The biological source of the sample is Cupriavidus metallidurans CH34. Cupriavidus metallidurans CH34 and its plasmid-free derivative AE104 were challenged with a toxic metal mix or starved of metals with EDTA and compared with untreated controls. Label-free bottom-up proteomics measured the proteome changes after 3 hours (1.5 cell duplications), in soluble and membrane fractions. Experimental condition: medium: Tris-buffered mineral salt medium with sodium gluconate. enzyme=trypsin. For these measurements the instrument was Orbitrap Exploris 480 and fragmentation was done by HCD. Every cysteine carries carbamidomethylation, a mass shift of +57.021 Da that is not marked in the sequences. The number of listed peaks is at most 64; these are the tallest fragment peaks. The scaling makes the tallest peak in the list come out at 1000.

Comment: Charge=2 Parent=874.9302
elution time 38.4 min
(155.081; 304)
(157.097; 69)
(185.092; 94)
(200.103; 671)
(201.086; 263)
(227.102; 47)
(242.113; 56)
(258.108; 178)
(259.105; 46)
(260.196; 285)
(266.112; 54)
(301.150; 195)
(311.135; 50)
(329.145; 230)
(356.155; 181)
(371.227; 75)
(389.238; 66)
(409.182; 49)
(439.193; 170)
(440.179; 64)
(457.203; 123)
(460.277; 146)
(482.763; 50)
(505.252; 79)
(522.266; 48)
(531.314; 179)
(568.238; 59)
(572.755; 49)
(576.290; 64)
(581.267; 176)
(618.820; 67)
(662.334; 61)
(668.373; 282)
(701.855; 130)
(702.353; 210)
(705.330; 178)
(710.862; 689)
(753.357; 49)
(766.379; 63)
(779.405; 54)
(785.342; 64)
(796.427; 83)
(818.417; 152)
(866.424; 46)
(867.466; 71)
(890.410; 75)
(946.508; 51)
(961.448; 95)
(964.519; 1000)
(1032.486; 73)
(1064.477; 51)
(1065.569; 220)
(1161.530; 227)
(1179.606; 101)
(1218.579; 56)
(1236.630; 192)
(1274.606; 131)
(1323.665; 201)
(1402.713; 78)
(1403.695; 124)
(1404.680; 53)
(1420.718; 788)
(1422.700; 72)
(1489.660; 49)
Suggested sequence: AGAEPSGNTPAQHAAEIK, 99%
PTMs: none
Molecular formula: C73H117N23O27
Matched intensity: 79%
Cleavages seen: 14 of 17
Protein: Extra-cytoplasmic Solute Receptor protein (bug, Q1LR19)
Location: 290-307
Precursor neutral mass: 1747.846 Da
Order not shown by the fragments: A1-A3, I17-K18
Fragment ions:
m/z 157.10: internal PS-CO
m/z 185.09: internal PS
m/z 200.10: b3
m/z 201.09: internal AE
m/z 227.10: internal EP
m/z 242.11: internal PSG
m/z 258.11: internal GAE
m/z 259.11: internal SGN
m/z 260.20: y2
m/z 301.15: a4
m/z 311.14: b4-H2O
m/z 329.15: b4
m/z 356.16: internal PSGN
m/z 371.23: y3-H2O
m/z 389.24: y3
m/z 409.18: internal HAAE
m/z 457.20: internal PSGNT
m/z 460.28: y4
m/z 482.76: y9^2
m/z 505.25: internal PAQHA
m/z 531.31: y5
m/z 576.29: internal PAQHAA
m/z 618.82: y12^2
m/z 662.33: y13^2
m/z 668.37: y6
m/z 701.86: y14-H2O^2
m/z 702.35: y14-NH3^2
m/z 710.86: y14^2
m/z 766.38: y15-H2O^2
m/z 779.41: y7-NH3
m/z 785.34: b9
m/z 796.43: y7
m/z 866.42: p-NH3^2
m/z 867.47: y8
m/z 946.51: y9-H2O
m/z 964.52: y9
m/z 1065.57: y10
m/z 1179.61: y11
m/z 1236.63: y12
m/z 1323.67: y13
m/z 1402.71: y14-H2O
m/z 1403.70: y14-NH3
m/z 1420.72: y14
m/z 1489.66: b16